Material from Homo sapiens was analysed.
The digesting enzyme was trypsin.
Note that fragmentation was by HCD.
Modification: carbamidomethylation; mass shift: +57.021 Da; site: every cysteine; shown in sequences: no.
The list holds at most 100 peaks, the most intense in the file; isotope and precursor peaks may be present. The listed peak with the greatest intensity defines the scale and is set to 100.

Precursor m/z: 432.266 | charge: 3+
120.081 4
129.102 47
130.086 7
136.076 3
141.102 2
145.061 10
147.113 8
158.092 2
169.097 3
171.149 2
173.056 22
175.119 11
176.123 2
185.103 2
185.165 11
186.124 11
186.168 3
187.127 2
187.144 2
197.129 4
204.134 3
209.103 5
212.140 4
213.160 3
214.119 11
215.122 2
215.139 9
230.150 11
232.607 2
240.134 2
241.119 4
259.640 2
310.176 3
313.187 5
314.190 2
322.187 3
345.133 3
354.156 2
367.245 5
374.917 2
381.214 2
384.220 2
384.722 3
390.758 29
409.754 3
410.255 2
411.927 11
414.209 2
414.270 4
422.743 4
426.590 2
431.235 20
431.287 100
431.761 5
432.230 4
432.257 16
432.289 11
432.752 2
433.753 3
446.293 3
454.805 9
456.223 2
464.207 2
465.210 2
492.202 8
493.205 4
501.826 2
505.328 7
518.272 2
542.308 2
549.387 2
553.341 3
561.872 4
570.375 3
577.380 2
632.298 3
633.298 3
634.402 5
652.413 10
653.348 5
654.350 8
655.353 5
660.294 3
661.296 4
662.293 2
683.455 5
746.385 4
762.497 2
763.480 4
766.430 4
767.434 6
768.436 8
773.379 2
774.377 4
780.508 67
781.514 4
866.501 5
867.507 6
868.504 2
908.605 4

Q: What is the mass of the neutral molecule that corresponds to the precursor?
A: 1293.776 Da. Working: subtract the proton mass 1.00728 from the m/z, then multiply by 3.

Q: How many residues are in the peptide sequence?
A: Residues: 11.

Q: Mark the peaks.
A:
ion	m/z
y1	147.113
y2	204.134
y4	414.270
y5	570.375
y6	683.455
y7	780.508
y7²⁺	390.758
y8	908.605
y8²⁺	454.805
y9²⁺	505.328
y10²⁺	561.872
y10³⁺	374.917
b1	173.056
y1-H2O	129.102
y1-NH3	130.086
y2-H2O	186.124
y5-NH3	553.341
y7-NH3	763.480
y8-NH3²⁺	446.293
a1	145.061
p-NH3³⁺	426.590
int. PLR	367.245
int. PLRPL	577.380
int. PLRPLG	634.402
y2-H2O 13C	187.127
y7 13C	781.514

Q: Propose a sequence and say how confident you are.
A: [+43.0058]-EITKPLRPLGK
Confidence in the match: 0.99